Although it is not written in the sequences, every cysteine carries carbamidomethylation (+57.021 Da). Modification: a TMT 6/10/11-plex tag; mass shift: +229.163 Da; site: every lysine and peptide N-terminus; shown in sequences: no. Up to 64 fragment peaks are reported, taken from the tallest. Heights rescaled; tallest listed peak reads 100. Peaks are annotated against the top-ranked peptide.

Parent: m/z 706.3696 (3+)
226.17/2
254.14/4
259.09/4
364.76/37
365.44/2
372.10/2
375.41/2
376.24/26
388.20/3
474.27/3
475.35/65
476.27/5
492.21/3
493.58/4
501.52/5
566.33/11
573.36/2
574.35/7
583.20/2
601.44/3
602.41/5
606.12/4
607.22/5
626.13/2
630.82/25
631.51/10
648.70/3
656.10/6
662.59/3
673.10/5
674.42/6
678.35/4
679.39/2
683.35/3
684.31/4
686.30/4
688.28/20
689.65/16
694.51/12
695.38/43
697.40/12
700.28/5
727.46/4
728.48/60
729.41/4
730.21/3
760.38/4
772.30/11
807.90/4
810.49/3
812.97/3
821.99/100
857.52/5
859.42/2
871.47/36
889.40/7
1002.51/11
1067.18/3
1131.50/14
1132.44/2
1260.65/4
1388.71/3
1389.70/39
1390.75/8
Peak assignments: y1 376.24, y2 475.35, y4 631.51, y5 728.48, y5++ 364.76, y6 857.52, b5 760.38, b6 889.40, b7 1002.51, b8 1131.50, b8++ 566.33, b9 1260.65, b9++ 630.82, b10 1389.70, b10++ 695.38, b13++ 821.99, b14++ 871.47, b10-H2O++ 686.30, b13-H2O++ 812.97, b12++ or y12++ 772.30, y2 13C 476.27, y5 13C 729.41, b8 13C 1132.44, b10 13C 1390.75
Match: SEQGEELEEEPGVVK (prob. 99%)
Molecular formula: C85[13C]8H151N19[15N]2O34; Monoisotopic mass: 2116.0941 Da; Intensity explained: 74%; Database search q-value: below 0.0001; Protein match: Mitochondrial transcription rescue factor 1 (Mtres1, A0A8I6A8Y4); Protein positions: 132-146; Protein's organism: Rattus norvegicus

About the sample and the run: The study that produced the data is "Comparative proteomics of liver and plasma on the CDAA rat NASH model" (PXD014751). Species sampled: Rattus norvegicus. Recorded for this sample: strain: Han Wistar (RjHan:WI); time: 12 weeks on diet; diet: CDAA and CSAA animals mixed in one TMT plex. Peptides were generated by digestion with trypsin. Instrument = Orbitrap Fusion Lumos; fragmentation = CID. MS2 resolution: low (0.5 m/z tolerance).